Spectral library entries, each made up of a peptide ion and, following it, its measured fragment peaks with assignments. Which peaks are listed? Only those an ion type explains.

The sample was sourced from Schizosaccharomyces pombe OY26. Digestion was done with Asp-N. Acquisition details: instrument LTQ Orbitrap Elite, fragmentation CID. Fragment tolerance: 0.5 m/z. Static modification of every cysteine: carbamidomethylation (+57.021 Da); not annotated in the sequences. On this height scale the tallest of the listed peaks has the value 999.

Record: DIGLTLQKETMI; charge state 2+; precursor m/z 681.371
263.1	174	y2
500.3	207	b5
613.3	206	b6
616.0	999	b11 2+
621.3	343	y5
862.5	237	y7
869.5	186	b8
963.5	337	y8
998.6	375	b9
1099.5	609	b10
1100.7	476	b10 iso1
Reliability: very strong, 99%

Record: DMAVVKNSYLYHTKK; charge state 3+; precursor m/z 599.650
219.0	128	a2
247.0	145	b2
318.1	132	b3
417.2	59	b4
476.9	88	y7 2+
513.5	94	y4
561.5	296	b10 2+ or y14 3+
568.4	340	y9-H2O 2+
641.5	149	y10 2+
676.4	172	y5
677.5	65	y5 iso1
690.9	345	y11 2+
740.7	540	y12 2+
776.2	999	y13 2+
789.5	96	y6
826.3	214	b14 2+
Reliability: very strong, 99%